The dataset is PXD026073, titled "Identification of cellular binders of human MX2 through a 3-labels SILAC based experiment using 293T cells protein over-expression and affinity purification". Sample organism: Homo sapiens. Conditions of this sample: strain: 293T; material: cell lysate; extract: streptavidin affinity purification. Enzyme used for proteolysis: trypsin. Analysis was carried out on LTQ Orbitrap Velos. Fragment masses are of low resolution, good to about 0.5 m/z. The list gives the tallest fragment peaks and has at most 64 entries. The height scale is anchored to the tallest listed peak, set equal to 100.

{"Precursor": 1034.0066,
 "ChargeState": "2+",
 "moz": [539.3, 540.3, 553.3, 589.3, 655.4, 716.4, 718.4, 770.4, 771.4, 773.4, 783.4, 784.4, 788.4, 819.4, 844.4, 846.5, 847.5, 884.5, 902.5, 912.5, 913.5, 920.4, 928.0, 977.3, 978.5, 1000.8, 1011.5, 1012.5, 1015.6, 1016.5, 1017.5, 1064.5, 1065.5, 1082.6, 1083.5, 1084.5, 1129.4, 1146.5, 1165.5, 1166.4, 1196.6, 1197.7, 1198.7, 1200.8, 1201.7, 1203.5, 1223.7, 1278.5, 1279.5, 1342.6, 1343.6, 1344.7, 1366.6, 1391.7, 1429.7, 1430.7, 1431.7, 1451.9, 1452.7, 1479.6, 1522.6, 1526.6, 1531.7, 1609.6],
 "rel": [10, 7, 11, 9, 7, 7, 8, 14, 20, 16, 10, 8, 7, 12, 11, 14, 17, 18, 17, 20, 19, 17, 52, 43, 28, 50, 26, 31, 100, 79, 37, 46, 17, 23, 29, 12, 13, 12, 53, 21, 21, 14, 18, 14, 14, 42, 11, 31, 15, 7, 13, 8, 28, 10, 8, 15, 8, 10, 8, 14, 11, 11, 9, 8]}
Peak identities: 553.3 = y4, 716.4 = y5, 773.4 = y6, 844.4 = y7, 846.5 = b7-H2O, 847.5 = b7-NH3, 1146.5 = y10, 1203.5 = y11, 1223.7 = b11, 1366.6 = y12, 1479.6 = y13, 1609.6 = b15-H2O
Assignment: MNLTQLYGSNTAGYIVC[Carbamidomethyl]R[Label:13C(6)], 90%
Modifications: carbamidomethylation on C17 and a heavy SILAC label on R18; Precursor error: -1.7 ppm; Matched intensity: 15%; Bond coverage: 8 of 17; Protein match: Nuclear pore complex protein Nup160 (NUP160, Q12769); Protein's organism: Homo sapiens; Residues whose order the peaks leave open: M1-Q5, S9-T11, I15-R18